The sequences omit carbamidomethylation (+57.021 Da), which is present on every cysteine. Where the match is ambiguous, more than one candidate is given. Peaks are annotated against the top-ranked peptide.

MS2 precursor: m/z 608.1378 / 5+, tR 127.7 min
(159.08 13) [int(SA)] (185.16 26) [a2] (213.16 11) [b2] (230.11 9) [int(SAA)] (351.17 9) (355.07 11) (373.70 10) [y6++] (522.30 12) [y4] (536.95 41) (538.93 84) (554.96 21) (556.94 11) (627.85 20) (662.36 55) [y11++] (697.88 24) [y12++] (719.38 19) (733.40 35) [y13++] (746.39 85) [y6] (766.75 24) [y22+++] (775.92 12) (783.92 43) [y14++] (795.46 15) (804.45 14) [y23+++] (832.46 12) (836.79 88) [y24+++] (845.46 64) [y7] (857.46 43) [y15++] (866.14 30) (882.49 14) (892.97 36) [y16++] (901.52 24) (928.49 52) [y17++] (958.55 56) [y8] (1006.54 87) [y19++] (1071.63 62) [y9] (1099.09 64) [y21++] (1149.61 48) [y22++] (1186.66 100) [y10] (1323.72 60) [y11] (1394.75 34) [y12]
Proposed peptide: VLSAASPLTGKGVAAFTAAHDLLVHSALYR
Certainty: very high
Molecular formula: C138H222N38O39; Intensity explained: 78%; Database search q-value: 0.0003; Neutral mass: 3035.653 Da

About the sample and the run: The sample was obtained from Chlamydomonas reinhardtii. Sample conditions: material: isolated lipid droplets; treatment: nitrogen starvation; genotype: abhd1-2 knockout. The protease used was trypsin. Spectra from Q Exactive HF.